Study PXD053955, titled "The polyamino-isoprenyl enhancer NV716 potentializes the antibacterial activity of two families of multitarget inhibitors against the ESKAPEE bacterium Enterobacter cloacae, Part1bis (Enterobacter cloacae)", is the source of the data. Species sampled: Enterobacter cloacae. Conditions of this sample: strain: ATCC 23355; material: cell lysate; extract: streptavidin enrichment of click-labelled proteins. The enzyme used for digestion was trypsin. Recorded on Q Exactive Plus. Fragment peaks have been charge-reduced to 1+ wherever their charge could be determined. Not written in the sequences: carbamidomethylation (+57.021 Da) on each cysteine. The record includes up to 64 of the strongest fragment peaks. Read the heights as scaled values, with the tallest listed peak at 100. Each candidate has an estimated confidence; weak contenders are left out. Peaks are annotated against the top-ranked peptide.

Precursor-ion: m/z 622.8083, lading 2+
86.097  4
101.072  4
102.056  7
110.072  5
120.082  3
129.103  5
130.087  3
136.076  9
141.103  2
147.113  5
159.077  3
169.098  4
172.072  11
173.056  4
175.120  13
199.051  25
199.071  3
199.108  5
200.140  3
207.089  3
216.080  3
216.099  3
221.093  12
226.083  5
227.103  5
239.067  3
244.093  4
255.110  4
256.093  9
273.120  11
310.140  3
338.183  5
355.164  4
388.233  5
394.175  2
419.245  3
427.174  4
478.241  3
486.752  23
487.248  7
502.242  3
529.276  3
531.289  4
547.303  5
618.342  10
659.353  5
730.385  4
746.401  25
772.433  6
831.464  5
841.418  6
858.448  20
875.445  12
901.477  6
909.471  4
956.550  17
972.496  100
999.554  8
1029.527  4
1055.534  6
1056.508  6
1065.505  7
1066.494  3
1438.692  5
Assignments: 972.496 -> y8, 746.401 -> y6, 486.752 -> y8(2+), 175.120 -> y1, 875.445 -> y7, 273.120 -> b3, 172.072 -> b2, 618.342 -> y5, 256.093 -> b3-NH3, 102.056 -> E immonium, 1056.508 -> y9-NH3, 1055.534 -> y9-H2O, 547.303 -> y4, 227.103 -> internal-PE, 199.108 -> internal-TP, 355.164 -> internal-PEQ, 255.110 -> b3-H2O, 101.072 -> Q immonium, 86.097 -> L/I immonium, 419.245 -> y3, 159.077 -> internal-GT, 478.241 -> y8-NH3(2+)
Putative IDs:
  NGTPEQAQMIR | 0.99
PTMs: none | Monoisotopic mass: 1243.5979 Da | Error: +3.3 ppm | Bonds covered: 8 of 10 | Protein match: Octaprenyl diphosphate synthase (ispB, A0A7H8UCN1) | Observed mass: 1243.602 Da | Residues the ladder does not order: N1-G2, M9-I10